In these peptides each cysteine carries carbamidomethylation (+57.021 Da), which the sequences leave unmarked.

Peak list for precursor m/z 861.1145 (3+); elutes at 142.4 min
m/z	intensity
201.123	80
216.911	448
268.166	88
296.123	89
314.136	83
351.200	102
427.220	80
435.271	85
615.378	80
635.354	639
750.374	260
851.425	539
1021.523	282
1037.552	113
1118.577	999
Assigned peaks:
m/z 1118.577: y10
m/z 635.354: y5
m/z 851.425: y7
m/z 1021.523: y9
m/z 750.374: y6
m/z 1037.552: b9
m/z 296.123: int PSE-H2O
m/z 268.166: int IPG
m/z 435.271: y3
m/z 314.136: int PSE
m/z 427.220: int PSEI
m/z 615.378: b6
Candidates:
- LGLFLAMQYPSEIPGITN[Deamidated]AEFIR: 90%
Modifications: deamidation on N18 | Precursor mass error: -3.1 ppm | Bond coverage: 8 of 22 | Protein match: Fe-S cluster assembly ATPase SufC (sufC, A0AAX1K0V3) | Residues: 80-102 | Species: Streptococcus mutans | Precursor neutral mass: 2580.322 Da

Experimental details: The sample analysed here came from Streptococcus mutans serotype C. Bligh and Dyer protein extraction, trypsin/Lys-C digestion, nanoLC on C18 with a 260 min gradient, Q Exactive HF Orbitrap, label-free, data-dependent acquisition. Sample details: material: cytoplasmic membrane; medium: Terleckyj defined medium; genotype: srtA deletion. The protease used was trypsin. Instrument used: Q Exactive HF.